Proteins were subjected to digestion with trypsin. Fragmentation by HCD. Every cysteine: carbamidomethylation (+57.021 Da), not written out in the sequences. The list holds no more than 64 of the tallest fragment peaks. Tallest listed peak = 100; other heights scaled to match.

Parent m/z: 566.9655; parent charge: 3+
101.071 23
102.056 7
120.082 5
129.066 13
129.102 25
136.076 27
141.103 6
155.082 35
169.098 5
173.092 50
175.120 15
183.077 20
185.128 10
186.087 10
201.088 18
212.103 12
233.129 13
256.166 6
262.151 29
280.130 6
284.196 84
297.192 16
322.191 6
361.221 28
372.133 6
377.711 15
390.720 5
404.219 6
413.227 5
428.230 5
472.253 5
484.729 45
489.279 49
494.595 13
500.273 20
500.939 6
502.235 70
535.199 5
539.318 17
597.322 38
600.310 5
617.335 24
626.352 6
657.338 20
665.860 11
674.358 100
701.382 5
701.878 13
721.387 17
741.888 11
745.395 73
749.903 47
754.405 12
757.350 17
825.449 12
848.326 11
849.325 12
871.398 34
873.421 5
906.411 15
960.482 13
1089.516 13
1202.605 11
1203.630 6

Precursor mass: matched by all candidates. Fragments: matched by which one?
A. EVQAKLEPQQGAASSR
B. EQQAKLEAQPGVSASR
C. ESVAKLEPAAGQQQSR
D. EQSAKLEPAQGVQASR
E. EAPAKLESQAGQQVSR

Candidate E, EAPAKLESQAGQQVSR. b and y ions matched to peaks: 2 for A, 3 for B, 2 for C, 5 for D and 14 for E.

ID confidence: almost certain, 99%
Annotation: 101.071: imm Q; 102.056: a1; 129.066: internal AG; 141.103: internal AP-CO; 169.098: internal AP; 173.092: a2; 175.120: y1; 183.077: b2-H2O; 186.087: internal GQ; 201.088: b2; 262.151: y2; 280.130: b3-H2O; 297.192: internal PAK; 361.221: y3; 428.230: y8-H2O++; 472.253: y4-NH3; 489.279: y4; 500.273: y14+++; 539.318: internal PAKLE; 600.310: y5-NH3; 617.335: y5; 626.352: internal PAKLES; 657.338: y6-NH3; 665.860: y12++; 674.358: y6; 701.382: y13++; 721.387: b7-H2O; 745.395: y7; 749.903: y14++; 960.482: y9; 1089.516: y10; 1202.605: y11